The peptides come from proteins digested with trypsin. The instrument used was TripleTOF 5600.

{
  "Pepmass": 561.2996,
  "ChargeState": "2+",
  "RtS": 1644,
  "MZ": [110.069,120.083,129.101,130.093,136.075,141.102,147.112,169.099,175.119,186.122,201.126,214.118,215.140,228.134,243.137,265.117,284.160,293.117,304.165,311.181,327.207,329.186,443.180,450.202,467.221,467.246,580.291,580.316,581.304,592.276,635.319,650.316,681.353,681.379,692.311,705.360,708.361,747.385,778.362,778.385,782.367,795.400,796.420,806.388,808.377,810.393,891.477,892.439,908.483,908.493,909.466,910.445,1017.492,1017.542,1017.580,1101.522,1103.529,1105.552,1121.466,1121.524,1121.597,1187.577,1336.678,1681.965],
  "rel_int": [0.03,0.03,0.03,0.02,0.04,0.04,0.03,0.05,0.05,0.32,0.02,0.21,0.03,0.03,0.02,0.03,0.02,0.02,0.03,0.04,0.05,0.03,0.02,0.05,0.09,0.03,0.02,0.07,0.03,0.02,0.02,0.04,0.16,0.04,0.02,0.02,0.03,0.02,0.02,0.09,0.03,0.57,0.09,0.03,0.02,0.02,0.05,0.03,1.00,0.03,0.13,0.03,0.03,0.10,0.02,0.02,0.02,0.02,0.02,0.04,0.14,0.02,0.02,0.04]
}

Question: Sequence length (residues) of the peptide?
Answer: The peptide is 9 residues long.

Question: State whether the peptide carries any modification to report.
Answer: Negative.

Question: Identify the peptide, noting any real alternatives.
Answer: NVINTIYER
Reliability: high

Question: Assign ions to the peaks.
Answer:
imm(Y): 136.08
y1: 175.12
a2: 186.12
b2: 214.12
internal-TI: 215.14
internal-IN: 228.13
y2: 304.17
b3: 327.21
y3-17: 450.20
y3: 467.22
y4: 580.32
y5: 681.35
y6-17: 778.36
y6: 795.40
y7: 908.48
precursor: 1121.60

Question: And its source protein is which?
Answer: Endopeptidase Clp (MS3_00015, A0A095ADN3), residues 154 to 162.

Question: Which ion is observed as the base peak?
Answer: The peak at m/z 908.483 comes from y7, that is, the last 7 residues (INTIYER), charge 1+.

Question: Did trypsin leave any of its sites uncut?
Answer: Count: 0.

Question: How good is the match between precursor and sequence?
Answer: The error is -2.7 ppm, given a calculated m/z of 561.3011.